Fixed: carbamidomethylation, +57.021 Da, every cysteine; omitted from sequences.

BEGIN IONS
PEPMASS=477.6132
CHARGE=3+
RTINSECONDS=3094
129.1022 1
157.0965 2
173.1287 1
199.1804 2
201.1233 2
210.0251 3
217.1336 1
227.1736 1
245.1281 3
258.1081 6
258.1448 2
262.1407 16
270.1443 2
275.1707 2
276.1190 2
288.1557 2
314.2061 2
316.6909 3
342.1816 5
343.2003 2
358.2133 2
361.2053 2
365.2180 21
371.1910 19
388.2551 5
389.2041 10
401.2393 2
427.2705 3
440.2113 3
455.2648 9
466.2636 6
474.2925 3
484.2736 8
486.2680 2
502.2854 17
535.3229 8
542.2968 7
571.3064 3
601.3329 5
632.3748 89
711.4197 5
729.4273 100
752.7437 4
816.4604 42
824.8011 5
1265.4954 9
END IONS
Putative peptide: TSSLIISPPFIQK [almost certain, 99%]
Modified residues: none
Molecular formula: C67H111N15O19
Calculated monoisotopic mass: 1429.8181 Da
Precursor error: -0.2 ppm
Explained intensity: 84%
Backbone bonds with an ion: 9 of 12
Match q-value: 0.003
Measured neutral mass: 1429.818 Da
Order taken from the database: T1-S3, Q12-K13
Fragment assignments: [(729.4273, "y6"), (632.3748, "y5"), (816.4604, "y7"), (365.2180, "y6²⁺"), (371.1910, "b4-H2O"), (502.2854, "b5"), (389.2041, "b4"), (455.2648, "int. PPFI"), (484.2736, "b5-H2O"), (535.3229, "y4"), (258.1081, "b3-H2O"), (388.2551, "y3"), (342.1816, "int. PPF"), (316.6909, "y5²⁺"), (245.1281, "int. PF"), (474.2925, "a5"), (270.1443, "int. SSL-H2O"), (258.1448, "y2-NH3"), (358.2133, "int. PFI"), (201.1233, "int. SL"), (314.2061, "int. SLI"), (486.2680, "int. PFIQ"), (361.2053, "a4"), (276.1190, "b3"), (401.2393, "int. SSLI"), (199.1804, "int. LI-CO"), (288.1557, "int. SSL"), (275.1707, "y2"), (173.1287, "int. SL-CO"), (217.1336, "int. PF-CO"), (129.1022, "y1-H2O"), (227.1736, "int. LI")]

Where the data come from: The digesting enzyme was trypsin. The spectra were recorded on Q Exactive.